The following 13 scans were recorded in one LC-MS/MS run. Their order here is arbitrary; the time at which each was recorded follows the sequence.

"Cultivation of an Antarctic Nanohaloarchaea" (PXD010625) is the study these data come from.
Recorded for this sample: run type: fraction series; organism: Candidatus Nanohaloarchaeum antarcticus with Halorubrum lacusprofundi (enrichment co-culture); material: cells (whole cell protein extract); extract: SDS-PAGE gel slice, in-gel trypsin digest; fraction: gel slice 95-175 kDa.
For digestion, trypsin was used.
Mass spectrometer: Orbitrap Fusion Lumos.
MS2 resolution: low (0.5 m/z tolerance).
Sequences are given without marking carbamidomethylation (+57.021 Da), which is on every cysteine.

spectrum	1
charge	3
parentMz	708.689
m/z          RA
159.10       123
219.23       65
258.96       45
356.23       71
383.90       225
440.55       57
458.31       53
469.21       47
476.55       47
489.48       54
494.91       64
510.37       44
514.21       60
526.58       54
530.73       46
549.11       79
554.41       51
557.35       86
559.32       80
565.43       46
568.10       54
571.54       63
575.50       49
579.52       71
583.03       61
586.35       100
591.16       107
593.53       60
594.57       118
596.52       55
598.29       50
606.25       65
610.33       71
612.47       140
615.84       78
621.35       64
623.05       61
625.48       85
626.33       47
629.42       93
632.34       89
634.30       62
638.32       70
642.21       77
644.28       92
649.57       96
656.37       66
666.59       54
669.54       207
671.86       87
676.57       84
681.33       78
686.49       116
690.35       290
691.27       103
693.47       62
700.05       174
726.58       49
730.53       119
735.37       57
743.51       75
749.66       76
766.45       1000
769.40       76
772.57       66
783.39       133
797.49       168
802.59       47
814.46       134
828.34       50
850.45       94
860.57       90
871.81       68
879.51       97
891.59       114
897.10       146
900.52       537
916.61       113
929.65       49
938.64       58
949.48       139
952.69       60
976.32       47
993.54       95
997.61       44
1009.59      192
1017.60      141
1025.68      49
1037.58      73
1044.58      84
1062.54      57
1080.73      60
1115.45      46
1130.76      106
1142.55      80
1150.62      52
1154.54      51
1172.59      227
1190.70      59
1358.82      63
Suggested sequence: LQSDDPPGSFAGWPGPNLLR
Certainty: firm
Explained peaks: 159.10 (imm. W); 383.90 (y7++); 559.32 (b5); 612.47 (y5); 638.32 (b6-H2O); 656.37 (b6); 669.54 (y6); 686.49 (y13++); 766.45 (y7); 783.39 (y15++); 879.51 (b9-H2O); 952.69 (y8); 1009.59 (y9); 1044.58 (b10); 1080.73 (y10); 1115.45 (b11); 1154.54 (b12-H2O); 1172.59 (b12)
Elution time: 38.7 minutes

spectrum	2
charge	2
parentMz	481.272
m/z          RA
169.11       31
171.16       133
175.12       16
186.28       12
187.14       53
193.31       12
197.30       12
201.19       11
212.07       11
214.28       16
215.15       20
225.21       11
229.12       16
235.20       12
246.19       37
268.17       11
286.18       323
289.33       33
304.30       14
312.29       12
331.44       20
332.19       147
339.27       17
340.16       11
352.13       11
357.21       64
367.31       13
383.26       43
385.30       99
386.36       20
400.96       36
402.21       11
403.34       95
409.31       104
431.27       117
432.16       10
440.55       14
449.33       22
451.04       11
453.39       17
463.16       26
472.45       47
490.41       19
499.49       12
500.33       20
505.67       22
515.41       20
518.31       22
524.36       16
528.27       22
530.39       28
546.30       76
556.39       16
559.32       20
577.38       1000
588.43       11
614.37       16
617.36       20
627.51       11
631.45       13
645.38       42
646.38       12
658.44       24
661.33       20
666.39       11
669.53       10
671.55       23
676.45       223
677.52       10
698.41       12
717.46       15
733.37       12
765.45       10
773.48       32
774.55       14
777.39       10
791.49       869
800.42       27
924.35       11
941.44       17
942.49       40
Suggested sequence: GLDVPAYVK
Certainty: firm
Explained peaks: 171.16 (b2); 246.19 (y2); 286.18 (b3); 289.33 (y5++); 357.21 (a4); 385.30 (b4); 386.36 (b4 13C); 409.31 (y3); 472.45 (prec-H2O++); 559.32 (y5-H2O); 577.38 (y5); 658.44 (y6-H2O); 676.45 (y6); 677.52 (y6 13C); 773.48 (y7-H2O); 774.55 (y7-H2O 13C); 791.49 (y7)
Elution time: 30.5 minutes

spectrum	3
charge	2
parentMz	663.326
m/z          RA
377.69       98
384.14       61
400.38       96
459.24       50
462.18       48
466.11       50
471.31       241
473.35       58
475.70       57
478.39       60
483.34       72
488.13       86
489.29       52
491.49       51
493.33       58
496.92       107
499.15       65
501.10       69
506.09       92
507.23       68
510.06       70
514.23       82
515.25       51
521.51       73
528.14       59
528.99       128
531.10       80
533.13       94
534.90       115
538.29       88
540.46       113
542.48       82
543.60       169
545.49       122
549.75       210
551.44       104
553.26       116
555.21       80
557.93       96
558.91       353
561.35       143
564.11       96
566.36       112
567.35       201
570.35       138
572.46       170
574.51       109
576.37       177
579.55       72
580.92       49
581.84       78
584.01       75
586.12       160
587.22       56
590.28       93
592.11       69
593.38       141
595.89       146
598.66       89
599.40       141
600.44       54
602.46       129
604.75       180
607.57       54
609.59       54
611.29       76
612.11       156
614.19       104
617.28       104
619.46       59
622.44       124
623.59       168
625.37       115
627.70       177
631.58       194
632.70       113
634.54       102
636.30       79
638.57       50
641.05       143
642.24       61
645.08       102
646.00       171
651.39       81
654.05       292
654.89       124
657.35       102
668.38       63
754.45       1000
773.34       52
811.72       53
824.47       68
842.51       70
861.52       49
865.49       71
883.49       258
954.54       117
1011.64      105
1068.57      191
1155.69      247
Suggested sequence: VASGGAEPADAPAGR
Certainty: firm
Explained peaks: 400.38 (y4); 471.31 (y5); 534.90 (y12++); 651.39 (b8-H2O); 657.35 (y7); 754.45 (y8); 865.49 (y9-H2O); 883.49 (y9); 954.54 (y10); 1011.64 (y11); 1068.57 (y12); 1155.69 (y13)
Elution time: 21.4 minutes

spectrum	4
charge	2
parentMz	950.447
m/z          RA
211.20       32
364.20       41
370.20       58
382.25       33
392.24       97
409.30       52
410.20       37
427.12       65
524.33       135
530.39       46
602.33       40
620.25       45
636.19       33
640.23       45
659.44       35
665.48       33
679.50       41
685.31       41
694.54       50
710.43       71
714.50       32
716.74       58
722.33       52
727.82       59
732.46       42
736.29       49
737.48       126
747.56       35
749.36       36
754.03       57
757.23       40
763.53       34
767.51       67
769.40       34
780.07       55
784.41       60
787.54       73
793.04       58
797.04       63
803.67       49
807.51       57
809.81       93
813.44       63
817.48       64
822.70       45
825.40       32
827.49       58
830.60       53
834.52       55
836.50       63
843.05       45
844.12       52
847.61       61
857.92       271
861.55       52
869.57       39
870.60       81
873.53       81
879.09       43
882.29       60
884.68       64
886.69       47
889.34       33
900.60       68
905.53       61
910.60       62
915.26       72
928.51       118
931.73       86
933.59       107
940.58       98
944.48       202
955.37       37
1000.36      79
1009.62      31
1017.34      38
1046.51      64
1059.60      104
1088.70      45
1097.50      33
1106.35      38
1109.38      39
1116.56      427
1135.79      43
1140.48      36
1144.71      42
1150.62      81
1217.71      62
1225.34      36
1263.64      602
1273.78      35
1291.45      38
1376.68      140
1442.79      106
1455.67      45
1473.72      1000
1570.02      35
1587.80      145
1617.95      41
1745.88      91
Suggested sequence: GPGTNPIFGDAYADFTTR
Certainty: firm
Explained peaks: 409.30 (b5-H2O); 524.33 (b6 or y4); 530.39 (y9++); 710.43 (y6); 737.48 (y13++); 767.51 (b8-NH3); 784.41 (b8); 813.44 (a9); 873.53 (y7); 928.51 (a10); 944.48 (y8); 1009.62 (b11-H2O); 1059.60 (y9); 1116.56 (y10); 1263.64 (y11); 1376.68 (y12 or b14); 1455.67 (y13-H2O); 1473.72 (y13); 1587.80 (y14); 1745.88 (y16)
Elution time: 37.0 minutes

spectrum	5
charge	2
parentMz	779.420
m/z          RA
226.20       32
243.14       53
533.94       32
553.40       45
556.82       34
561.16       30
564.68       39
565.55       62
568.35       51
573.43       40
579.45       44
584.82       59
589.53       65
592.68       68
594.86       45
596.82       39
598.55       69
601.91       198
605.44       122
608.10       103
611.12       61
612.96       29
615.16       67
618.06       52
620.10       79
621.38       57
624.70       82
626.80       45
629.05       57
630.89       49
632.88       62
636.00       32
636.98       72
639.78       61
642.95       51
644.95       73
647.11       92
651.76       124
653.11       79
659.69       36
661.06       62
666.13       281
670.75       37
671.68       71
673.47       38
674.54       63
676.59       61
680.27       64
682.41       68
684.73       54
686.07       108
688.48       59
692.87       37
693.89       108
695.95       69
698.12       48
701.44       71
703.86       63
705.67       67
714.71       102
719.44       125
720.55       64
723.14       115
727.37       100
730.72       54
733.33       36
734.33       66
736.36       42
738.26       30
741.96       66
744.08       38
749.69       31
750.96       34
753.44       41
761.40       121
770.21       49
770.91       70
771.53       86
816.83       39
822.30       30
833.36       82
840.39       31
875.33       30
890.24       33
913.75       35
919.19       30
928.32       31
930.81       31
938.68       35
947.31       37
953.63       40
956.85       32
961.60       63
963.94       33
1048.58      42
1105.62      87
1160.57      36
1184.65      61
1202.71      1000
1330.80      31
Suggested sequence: INKPGSQLDSSQKR
Certainty: firm
Explained peaks: 579.45 (b6-H2O); 601.91 (y11++); 605.44 (y5); 666.13 (y12++); 723.14 (y13++); 833.36 (y7); 953.63 (b9); 961.60 (y8); 1048.58 (y9); 1105.62 (y10); 1184.65 (y11-H2O); 1202.71 (y11); 1330.80 (y12)
Elution time: 20.4 minutes

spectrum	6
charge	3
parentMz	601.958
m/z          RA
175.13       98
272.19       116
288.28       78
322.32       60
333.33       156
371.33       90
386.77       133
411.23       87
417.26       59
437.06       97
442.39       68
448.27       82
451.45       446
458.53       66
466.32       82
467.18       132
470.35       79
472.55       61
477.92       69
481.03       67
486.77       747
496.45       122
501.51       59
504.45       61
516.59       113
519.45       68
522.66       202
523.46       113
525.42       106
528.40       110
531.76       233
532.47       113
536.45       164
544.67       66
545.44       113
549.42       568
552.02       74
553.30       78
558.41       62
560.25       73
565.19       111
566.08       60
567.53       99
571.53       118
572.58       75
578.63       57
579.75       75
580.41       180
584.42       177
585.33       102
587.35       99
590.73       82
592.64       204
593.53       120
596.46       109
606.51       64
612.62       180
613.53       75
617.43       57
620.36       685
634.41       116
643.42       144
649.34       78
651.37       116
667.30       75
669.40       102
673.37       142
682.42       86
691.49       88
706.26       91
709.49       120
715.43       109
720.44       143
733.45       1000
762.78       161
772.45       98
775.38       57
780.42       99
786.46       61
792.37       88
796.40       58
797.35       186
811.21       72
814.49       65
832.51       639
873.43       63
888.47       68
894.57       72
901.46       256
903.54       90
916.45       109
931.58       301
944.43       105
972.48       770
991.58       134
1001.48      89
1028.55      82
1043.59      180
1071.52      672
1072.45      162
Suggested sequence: RHYADEEAVLATDGTR
Certainty: firm
Explained peaks: 175.13 (y1); 322.32 (b5++); 333.33 (y3); 386.77 (b6++); 448.27 (y4); 451.45 (b7++); 486.77 (b8++); 528.40 (b4); 536.45 (b9++); 549.42 (y5); 620.36 (y6); 643.42 (b5); 715.43 (y7-H2O); 733.45 (y7); 772.45 (b6); 814.49 (y8-H2O); 832.51 (y8); 873.43 (a7); 901.46 (b7); 903.54 (y9); 972.48 (b8); 1071.52 (b9); 1072.45 (b9 13C)
Elution time: 25.0 minutes

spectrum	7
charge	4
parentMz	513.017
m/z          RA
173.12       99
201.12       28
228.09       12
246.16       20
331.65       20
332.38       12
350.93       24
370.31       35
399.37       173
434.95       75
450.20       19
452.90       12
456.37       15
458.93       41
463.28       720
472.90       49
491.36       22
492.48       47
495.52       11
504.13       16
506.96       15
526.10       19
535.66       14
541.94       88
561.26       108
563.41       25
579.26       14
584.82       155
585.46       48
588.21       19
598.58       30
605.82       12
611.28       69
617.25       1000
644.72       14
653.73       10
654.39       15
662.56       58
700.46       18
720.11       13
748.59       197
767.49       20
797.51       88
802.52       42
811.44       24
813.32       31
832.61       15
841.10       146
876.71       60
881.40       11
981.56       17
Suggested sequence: TVPAGKGDQIVDAHREEAR
Certainty: firm
Explained peaks: 173.12 (a2); 201.12 (b2); 399.37 (y6++ or y10+++); 434.95 (y7++); 492.48 (y8++); 541.94 (y9++); 561.26 (y15+++); 584.82 (y16+++); 598.58 (y10++); 611.28 (b7); 617.25 (y17+++); 662.56 (y11++); 748.59 (y13++); 797.51 (y6); 841.10 (y15++); 876.71 (y16++)
Elution time: 22.1 minutes

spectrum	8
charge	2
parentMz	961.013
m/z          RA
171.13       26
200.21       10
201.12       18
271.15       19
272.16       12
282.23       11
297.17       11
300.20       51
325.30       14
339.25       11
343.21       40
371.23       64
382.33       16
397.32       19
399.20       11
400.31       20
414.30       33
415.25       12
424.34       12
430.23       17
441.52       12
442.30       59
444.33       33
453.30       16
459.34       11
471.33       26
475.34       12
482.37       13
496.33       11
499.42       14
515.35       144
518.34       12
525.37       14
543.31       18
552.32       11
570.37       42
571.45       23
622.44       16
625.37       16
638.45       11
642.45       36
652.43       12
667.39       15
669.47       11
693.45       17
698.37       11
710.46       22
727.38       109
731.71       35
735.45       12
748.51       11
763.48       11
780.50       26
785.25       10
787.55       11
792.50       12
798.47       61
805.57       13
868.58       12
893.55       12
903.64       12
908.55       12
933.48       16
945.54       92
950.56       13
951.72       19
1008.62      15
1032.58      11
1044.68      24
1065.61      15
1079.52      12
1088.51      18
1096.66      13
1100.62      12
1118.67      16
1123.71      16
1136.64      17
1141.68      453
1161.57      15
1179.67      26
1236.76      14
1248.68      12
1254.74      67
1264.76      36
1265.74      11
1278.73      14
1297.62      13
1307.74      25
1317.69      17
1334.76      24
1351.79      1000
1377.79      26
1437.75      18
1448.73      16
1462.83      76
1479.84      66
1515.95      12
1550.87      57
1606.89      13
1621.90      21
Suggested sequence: AVEAAQPLPVFAPDAPATR
Certainty: firm
Explained peaks: 171.13 (b2); 300.20 (b3); 343.21 (a4); 371.23 (b4); 414.30 (a5); 442.30 (b5); 444.33 (y4); 515.35 (y5); 570.37 (b6); 710.46 (y7-NH3); 727.38 (y7); 798.47 (y8); 945.54 (y9); 1044.68 (y10); 1141.68 (y11); 1254.74 (y12); 1334.76 (y13-NH3); 1351.79 (y13); 1462.83 (y14-NH3); 1479.84 (y14); 1550.87 (y15); 1621.90 (y16)
Elution time: 34.8 minutes

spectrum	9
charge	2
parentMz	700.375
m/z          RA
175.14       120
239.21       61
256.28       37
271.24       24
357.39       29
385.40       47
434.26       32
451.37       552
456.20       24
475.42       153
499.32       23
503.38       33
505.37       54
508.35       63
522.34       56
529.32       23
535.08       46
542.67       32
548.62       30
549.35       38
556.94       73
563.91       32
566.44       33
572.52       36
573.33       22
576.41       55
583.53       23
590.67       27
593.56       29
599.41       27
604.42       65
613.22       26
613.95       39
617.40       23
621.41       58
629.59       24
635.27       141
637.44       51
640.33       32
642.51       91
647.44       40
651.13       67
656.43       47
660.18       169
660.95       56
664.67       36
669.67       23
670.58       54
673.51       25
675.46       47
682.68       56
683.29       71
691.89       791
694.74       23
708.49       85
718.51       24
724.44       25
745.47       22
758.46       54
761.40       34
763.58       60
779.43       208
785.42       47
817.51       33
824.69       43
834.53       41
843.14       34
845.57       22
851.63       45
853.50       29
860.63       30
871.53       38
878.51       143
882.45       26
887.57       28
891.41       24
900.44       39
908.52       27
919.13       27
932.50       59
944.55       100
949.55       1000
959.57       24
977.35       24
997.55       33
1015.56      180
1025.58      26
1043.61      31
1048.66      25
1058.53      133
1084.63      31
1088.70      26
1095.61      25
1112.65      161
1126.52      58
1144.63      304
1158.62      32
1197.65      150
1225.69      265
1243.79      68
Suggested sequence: VREHVAAADYLR
Certainty: firm
Explained peaks: 175.14 (y1); 239.21 (b2-NH3); 256.28 (b2); 271.24 (y2-NH3); 385.40 (b3); 434.26 (y3-NH3); 451.37 (y3); 475.42 (b9++); 505.37 (b4-NH3); 522.34 (b4); 549.35 (y4-NH3); 566.44 (y4); 604.42 (b5-NH3); 621.41 (b5); 637.44 (y5); 675.46 (b6-NH3); 708.49 (y6); 745.47 (b7-H2O); 761.40 (y7-H2O); 763.58 (b7); 779.43 (y7); 817.51 (b8-NH3); 834.53 (b8); 878.51 (y8); 932.50 (b9-NH3); 949.55 (b9); 997.55 (y9-H2O); 1015.56 (y9); 1084.63 (a10); 1095.61 (b10-NH3); 1112.65 (b10); 1144.63 (y10); 1197.65 (a11); 1225.69 (b11)
Elution time: 25.0 minutes

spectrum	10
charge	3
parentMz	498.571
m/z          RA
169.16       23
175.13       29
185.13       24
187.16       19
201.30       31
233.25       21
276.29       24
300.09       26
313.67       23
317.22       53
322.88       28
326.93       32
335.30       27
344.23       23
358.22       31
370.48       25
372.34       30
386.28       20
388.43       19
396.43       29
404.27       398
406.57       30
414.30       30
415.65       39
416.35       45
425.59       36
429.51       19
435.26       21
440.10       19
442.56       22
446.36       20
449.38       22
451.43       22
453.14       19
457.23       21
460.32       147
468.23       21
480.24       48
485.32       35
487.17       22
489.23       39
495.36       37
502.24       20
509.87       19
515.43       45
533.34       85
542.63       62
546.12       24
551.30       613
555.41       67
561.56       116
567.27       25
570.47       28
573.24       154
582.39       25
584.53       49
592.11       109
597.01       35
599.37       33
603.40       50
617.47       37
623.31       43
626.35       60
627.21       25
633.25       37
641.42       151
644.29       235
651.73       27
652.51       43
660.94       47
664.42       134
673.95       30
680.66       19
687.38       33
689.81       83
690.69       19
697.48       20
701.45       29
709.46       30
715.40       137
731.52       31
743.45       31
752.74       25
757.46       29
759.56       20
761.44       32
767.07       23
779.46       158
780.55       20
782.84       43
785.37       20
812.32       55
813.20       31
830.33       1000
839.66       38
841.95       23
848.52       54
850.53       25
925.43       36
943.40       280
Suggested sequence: ERDGDAADLFSAAR
Certainty: firm
Explained peaks: 175.13 (y1); 317.22 (y3); 386.28 (y4-H2O); 404.27 (y4); 533.34 (y5-H2O); 551.30 (y5); 573.24 (b5); 644.29 (b6); 664.42 (y6); 715.40 (b7); 779.46 (y7); 780.55 (y7 13C); 830.33 (b8); 850.53 (y8); 943.40 (b9)
Elution time: 29.6 minutes

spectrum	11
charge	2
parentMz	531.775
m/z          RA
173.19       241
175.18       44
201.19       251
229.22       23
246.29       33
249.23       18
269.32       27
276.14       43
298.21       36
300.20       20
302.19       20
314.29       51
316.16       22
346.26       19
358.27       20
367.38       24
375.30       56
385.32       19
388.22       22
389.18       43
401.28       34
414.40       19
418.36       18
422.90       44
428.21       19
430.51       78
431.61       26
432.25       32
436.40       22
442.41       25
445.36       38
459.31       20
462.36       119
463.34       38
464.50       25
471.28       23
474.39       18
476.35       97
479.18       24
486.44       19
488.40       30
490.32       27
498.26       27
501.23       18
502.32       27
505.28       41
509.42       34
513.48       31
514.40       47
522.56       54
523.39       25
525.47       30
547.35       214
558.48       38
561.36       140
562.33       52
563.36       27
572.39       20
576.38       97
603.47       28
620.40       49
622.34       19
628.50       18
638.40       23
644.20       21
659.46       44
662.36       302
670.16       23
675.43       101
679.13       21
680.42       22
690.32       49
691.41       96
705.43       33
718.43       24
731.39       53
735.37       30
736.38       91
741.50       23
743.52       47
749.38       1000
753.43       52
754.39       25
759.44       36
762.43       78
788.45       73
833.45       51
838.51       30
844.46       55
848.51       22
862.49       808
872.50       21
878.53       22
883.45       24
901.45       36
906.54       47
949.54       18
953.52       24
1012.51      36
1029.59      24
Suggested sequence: SLTVDSGDIR
Certainty: firm
Explained peaks: 173.19 (a2); 175.18 (y1); 201.19 (b2); 302.19 (b3); 401.28 (b4); 498.26 (b5-H2O); 547.35 (y5); 603.47 (b6); 662.36 (y6); 743.52 (y7-H2O); 844.46 (y8-H2O); 862.49 (y8)
Elution time: 28.8 minutes

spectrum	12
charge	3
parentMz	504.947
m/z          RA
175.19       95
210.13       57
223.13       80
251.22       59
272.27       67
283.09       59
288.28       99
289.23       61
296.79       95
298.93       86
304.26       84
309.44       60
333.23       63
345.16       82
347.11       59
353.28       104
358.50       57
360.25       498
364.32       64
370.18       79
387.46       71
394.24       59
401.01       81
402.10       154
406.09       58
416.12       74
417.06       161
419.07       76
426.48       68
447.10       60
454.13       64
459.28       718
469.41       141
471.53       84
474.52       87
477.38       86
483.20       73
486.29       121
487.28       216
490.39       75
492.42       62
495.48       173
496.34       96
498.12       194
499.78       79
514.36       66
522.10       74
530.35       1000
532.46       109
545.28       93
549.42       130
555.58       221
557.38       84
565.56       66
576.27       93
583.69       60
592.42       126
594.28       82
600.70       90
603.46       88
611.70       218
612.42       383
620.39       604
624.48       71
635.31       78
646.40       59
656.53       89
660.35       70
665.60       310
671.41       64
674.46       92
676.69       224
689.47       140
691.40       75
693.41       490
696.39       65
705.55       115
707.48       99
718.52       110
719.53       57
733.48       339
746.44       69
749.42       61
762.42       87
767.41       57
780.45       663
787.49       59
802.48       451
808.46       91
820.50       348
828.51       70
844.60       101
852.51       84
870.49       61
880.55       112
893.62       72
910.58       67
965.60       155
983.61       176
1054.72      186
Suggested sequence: LLHGQALSYAVANR
Certainty: firm
Explained peaks: 175.19 (y1); 360.25 (y3); 364.32 (b3); 459.28 (y4); 492.42 (b9++); 530.35 (y5); 549.42 (b5); 592.42 (a6); 620.39 (b6); 693.41 (y6); 733.48 (b7); 762.42 (y7-H2O); 780.45 (y7); 802.48 (b8-H2O); 820.50 (b8); 893.62 (y8); 965.60 (b9-H2O); 983.61 (b9); 1054.72 (b10)
Elution time: 28.1 minutes

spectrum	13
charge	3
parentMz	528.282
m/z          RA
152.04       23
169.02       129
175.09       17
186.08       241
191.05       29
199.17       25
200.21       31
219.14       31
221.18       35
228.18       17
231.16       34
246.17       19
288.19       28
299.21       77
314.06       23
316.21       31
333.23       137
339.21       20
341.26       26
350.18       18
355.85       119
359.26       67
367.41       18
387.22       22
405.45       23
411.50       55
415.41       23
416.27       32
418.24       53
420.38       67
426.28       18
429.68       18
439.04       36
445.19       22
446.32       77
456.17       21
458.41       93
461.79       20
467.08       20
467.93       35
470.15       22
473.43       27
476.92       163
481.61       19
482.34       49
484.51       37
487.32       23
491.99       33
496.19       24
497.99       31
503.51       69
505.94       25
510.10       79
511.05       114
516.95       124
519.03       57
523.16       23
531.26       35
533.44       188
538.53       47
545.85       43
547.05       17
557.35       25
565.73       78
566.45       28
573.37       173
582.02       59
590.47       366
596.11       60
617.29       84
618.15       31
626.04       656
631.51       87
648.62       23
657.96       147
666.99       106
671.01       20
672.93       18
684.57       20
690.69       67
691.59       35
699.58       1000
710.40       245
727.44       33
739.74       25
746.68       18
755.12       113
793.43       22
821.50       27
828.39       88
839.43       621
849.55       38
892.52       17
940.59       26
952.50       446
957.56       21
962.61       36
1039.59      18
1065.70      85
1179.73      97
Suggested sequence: GQFANLIEHDVLAR
Certainty: firm
Explained peaks: 169.02 (b2-NH3); 186.08 (b2); 246.17 (y2); 333.23 (b3); 341.26 (y3-H2O); 355.85 (y6++); 359.26 (y3); 387.22 (b4-NH3); 420.38 (y7++); 458.41 (y4); 476.92 (y8++); 505.94 (b9++); 533.44 (y9++); 573.37 (y5); 590.47 (y10++); 626.04 (y11++); 631.51 (b6); 699.58 (y12++); 710.40 (y6); 727.44 (b7-NH3); 821.50 (y7-H2O); 839.43 (y7); 952.50 (y8); 1065.70 (y9); 1179.73 (y10)
Elution time: 35.1 minutes